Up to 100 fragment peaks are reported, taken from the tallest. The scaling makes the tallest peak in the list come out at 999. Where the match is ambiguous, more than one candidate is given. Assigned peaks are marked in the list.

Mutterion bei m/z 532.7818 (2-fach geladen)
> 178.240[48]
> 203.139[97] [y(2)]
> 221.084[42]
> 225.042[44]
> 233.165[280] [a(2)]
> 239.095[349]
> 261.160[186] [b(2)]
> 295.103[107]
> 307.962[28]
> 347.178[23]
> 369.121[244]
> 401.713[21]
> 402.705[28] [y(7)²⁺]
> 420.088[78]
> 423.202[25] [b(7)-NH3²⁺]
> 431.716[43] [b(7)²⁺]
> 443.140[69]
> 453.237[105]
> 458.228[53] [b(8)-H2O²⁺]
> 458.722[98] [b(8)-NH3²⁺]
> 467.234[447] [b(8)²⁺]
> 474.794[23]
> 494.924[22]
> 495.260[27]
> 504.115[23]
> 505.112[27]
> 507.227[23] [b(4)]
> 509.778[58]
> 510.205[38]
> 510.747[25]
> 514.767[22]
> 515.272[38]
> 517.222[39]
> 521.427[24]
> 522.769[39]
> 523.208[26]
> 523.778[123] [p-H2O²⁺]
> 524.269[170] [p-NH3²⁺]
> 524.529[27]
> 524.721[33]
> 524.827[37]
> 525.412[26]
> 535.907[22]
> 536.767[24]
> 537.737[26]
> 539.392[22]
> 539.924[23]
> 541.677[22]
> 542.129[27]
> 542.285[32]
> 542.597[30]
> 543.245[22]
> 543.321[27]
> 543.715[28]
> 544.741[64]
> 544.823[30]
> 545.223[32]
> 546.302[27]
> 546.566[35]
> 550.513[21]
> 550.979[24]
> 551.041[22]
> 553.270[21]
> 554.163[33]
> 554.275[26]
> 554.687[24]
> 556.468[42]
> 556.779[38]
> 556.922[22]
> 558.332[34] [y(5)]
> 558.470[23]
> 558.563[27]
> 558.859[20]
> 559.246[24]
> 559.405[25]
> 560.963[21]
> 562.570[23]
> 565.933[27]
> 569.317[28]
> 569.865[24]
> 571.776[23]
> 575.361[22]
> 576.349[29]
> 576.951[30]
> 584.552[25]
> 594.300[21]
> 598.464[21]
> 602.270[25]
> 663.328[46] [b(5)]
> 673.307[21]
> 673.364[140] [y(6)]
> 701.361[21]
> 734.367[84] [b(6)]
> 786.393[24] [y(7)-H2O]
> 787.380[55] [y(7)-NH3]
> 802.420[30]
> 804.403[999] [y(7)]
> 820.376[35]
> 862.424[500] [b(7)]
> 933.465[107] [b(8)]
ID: FIMDRAQAL (high)
Modified residues: none | Chemical formula: C47H77N13O13S | Intensity explained: 54% | Bond coverage: 7 of 8 | Measured neutral mass: 1063.549 Da

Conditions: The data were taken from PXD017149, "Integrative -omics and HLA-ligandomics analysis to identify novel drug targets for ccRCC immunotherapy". Origin (species): Homo sapiens. Sample conditions: material: kidney tumor tissue; clinical group: clear cell renal cell carcinoma. The peptides were not produced by a protease digestion step. Recorded with CID fragmentation (instrument: LTQ Orbitrap).